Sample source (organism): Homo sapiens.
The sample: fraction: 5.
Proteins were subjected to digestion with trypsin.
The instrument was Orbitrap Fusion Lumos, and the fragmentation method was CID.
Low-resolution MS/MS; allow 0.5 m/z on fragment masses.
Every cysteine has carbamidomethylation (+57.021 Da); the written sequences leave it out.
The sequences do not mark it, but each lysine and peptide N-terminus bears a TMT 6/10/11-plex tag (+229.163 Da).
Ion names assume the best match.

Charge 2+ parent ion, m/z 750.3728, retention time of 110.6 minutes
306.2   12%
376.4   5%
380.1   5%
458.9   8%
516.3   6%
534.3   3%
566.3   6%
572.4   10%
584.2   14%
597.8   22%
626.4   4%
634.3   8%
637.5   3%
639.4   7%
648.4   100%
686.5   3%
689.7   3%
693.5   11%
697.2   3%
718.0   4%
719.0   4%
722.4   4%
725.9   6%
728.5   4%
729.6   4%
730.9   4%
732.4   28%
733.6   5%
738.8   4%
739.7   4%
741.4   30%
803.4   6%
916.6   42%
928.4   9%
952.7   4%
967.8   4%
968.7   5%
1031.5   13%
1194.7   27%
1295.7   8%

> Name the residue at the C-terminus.
Tryptophan (W)

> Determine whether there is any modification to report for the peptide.
Modifications to report: none.

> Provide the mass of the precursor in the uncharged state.
With 1.00728 as the proton mass, (m/z − 1.00728) × 2 = 1498.731 Da.

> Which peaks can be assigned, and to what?
- y2 +TW, 306.2
- y4 +DY, 584.2
- y5 +I, 697.2
- y7 +CA, 928.4
- b4, 572.4
- b5 +C, 732.4
- b6 +A, 803.4
- b7 +I, 916.6
- b8 +D, 1031.5
- b9 +Y, 1194.7
- b10 +T, 1295.7
- y4-H2O, 566.3
- prec-H2O++, 741.4
- b5 iso1, 733.6

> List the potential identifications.
TGAICAIDYTW
Certainty: 0.99

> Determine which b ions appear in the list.
b4, b5, b6, b7, b8, b9 and b10.

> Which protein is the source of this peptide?
Tyrosine-protein phosphatase non-receptor type 12 (PTPN12, Q05209), residues 238 to 248.

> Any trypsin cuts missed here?
No site was missed.

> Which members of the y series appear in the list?
y2, y4, y5 and y7.